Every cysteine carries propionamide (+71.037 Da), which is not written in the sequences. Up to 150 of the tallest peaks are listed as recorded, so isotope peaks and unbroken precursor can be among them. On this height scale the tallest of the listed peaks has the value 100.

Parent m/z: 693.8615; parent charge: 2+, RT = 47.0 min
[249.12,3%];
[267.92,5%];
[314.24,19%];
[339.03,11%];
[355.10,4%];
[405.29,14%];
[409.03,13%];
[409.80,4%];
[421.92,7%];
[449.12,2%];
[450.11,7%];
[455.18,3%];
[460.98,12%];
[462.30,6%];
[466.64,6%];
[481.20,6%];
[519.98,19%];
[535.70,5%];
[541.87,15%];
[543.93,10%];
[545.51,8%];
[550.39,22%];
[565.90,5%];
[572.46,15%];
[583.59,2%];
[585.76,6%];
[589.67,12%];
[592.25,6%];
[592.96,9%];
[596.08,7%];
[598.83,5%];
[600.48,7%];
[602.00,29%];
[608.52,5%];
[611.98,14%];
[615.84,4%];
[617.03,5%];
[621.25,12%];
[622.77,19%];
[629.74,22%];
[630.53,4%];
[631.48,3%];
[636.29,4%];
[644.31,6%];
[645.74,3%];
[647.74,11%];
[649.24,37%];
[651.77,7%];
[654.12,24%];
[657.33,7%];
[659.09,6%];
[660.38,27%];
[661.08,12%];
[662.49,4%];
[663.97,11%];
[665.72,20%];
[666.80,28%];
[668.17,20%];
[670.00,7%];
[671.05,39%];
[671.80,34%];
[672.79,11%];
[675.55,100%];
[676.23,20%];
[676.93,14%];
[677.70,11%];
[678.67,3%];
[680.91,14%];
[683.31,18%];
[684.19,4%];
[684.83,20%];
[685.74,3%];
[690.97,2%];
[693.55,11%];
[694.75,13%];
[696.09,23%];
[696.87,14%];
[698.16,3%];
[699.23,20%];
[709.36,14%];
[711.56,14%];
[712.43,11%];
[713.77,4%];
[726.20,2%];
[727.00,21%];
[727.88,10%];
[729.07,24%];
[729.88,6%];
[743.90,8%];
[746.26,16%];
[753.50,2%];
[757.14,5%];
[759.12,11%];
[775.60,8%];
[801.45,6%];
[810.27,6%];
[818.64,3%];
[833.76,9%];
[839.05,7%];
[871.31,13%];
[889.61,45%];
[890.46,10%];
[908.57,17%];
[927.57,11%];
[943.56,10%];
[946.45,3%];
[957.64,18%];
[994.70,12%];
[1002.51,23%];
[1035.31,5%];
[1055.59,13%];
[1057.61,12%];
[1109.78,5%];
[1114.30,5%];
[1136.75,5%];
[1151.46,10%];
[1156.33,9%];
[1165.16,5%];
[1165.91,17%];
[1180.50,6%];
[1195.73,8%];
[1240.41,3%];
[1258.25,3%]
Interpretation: LATVLNDAQNEAK
How sure: very strong, 99%
Calculated mass: 1385.7151 Da
Intensity explained: 13%
Bonds covered: 4 of 12
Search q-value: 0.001
From protein: Chaperone protein ClpB (clpB, A0ABQ0EA23)
Observed mass: 1385.708 Da
Order not shown by the fragments: L1-A2, T3-V4, N6-D7, A8-K13
Marked peaks: y(11)^2 = 602.00; y(6) = 660.38; precursor-H2O^2 = 684.83; b(7)-H2O = 709.36; y(8) = 889.61; y(8) iso1 = 890.46; b(9)-H2O = 908.57; y(9) = 1002.51

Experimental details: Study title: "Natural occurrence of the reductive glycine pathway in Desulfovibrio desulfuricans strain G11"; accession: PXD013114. Sample organism: Desulfovibrio falkowii. The sample: strain: G11 (DSM 7057); material: cells; medium: heterotrophic (acetate/H2/CO2/sulphate); time: late exponential phase. Proteins were subjected to digestion with trypsin. Spectra were acquired by CID fragmentation; the instrument was LTQ Orbitrap. The fragment scans are low resolution (about ±0.5 m/z).